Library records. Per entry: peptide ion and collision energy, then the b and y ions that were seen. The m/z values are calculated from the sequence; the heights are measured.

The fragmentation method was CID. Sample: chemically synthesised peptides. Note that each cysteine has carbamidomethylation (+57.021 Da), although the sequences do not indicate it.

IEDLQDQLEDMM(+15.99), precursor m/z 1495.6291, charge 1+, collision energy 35
(1382.545 : 14) y11+
(1330.583 : 64) b11+
(1199.543 : 100) b10+
(1138.475 : 7) y9+
(1084.516 : 43) b9+
(1025.391 : 7) y8+
(955.473 : 50) b8+
(897.333 : 16) y7+
(842.389 : 57) b7+
(782.306 : 39) y6+
(714.330 : 57) b6+
(654.247 : 5) y5+
(599.304 : 36) b5+

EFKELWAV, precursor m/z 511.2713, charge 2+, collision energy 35
(904.456 : 29) b7+
(833.419 : 24) b6+
(745.424 : 21) y6+
(647.340 : 18) b5+
(617.329 : 12) y5+
(488.287 : 32) y4+
(452.732 : 91) b7++
(375.203 : 79) y3+
(277.118 : 6) b2+
(189.123 : 100) y2+

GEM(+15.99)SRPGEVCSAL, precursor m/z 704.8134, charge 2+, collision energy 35
(1206.488 : 2) b11+
(1119.456 : 9) b10+
(1075.520 : 2) y10+
(988.488 : 3) y9+
(959.425 : 20) b9+
(860.357 : 17) b8+
(832.387 : 44) y8+
(674.293 : 1) b6+
(639.266 : 100) b12++
(611.781 : 6) y11++
(603.748 : 19) b11++
(577.240 : 40) b5+
(560.232 : 5) b10++
(549.270 : 9) y5+
(450.202 : 7) y4+
(290.171 : 2) y3+